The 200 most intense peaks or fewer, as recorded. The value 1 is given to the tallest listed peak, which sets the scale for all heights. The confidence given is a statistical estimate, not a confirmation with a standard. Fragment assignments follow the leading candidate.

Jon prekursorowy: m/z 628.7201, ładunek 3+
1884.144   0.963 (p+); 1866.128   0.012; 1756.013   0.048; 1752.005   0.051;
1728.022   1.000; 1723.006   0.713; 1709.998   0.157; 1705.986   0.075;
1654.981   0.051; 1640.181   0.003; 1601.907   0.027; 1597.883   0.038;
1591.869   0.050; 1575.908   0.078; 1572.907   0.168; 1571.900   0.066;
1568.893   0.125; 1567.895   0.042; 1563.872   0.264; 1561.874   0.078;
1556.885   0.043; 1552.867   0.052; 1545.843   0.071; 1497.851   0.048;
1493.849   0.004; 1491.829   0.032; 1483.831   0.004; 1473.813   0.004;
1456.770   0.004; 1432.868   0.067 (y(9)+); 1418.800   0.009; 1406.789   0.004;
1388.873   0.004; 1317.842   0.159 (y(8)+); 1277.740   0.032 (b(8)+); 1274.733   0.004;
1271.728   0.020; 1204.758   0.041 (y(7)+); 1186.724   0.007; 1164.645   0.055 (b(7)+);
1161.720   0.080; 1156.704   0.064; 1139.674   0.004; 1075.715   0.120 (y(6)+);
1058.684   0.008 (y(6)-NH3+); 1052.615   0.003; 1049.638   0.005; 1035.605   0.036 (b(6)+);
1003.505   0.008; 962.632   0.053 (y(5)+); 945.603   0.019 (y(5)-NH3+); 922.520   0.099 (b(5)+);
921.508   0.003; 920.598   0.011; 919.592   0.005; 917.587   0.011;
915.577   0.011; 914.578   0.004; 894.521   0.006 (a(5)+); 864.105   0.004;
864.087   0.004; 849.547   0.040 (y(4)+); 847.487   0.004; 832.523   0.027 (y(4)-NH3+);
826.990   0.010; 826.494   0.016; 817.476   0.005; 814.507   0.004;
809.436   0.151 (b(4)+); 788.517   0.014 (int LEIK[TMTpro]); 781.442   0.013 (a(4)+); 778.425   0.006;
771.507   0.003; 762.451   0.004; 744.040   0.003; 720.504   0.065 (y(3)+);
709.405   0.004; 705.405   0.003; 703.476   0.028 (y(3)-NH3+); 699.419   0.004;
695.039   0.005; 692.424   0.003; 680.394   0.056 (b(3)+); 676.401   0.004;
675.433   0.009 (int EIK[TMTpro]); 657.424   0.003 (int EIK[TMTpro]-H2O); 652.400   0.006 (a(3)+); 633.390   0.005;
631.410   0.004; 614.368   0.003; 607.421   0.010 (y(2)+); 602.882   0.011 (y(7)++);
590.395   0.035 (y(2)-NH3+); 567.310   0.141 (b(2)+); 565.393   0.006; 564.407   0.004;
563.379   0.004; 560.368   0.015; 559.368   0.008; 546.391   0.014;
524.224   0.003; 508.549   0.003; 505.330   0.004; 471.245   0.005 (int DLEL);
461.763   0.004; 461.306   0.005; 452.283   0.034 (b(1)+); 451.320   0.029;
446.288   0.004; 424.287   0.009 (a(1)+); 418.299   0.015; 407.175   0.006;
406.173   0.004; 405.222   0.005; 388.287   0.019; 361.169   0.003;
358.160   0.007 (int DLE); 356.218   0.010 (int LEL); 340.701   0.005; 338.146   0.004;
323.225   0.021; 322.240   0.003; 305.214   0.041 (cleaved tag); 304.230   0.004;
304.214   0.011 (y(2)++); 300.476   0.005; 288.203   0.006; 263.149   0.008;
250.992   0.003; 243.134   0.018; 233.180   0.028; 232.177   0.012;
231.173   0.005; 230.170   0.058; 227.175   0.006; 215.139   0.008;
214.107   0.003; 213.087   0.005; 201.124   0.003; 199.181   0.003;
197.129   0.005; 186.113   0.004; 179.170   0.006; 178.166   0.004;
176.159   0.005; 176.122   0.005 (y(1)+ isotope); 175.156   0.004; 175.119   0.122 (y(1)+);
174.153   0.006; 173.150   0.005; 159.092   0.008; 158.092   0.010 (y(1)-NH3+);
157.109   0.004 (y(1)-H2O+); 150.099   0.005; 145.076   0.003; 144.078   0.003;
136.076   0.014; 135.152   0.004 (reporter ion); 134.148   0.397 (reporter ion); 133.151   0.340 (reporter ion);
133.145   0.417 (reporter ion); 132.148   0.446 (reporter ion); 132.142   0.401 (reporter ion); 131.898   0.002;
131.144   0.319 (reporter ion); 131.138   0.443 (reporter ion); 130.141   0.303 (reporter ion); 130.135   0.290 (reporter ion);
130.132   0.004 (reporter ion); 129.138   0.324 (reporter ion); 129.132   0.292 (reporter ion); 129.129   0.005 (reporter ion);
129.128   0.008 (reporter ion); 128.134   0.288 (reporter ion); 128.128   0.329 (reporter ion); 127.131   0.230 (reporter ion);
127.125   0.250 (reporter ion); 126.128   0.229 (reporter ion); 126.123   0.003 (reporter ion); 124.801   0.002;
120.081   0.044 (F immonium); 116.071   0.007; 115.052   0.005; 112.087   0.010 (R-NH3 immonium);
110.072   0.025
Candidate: [TMTpro]-FDLELLEIK[TMTpro]R
Probability: 99%
Modifications: a TMTpro tag on the N-terminus and a TMTpro tag on K9
Calculated mass: 1883.1377 Da
Precursor error: +0.4 ppm
Source protein: RWD domain-containing protein 1 (RWDD1, A0A9F2NCR8)
Protein's organism: Python bivittatus
Measured neutral mass: 1883.138 Da
Residues the ladder does not order: none

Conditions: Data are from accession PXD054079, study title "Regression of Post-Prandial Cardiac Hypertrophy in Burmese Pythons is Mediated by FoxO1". The sample comes from Python bivittatus. Sample conditions: material: heart ventricle tissue; mixed: pooled feeding timepoints (TMT multiplex). Enzyme used for proteolysis: trypsin. The experiment used Q Exactive HF-X as its mass spectrometer. Multiply charged fragments may be listed at their singly charged m/z, since the data were charge-deconvoluted.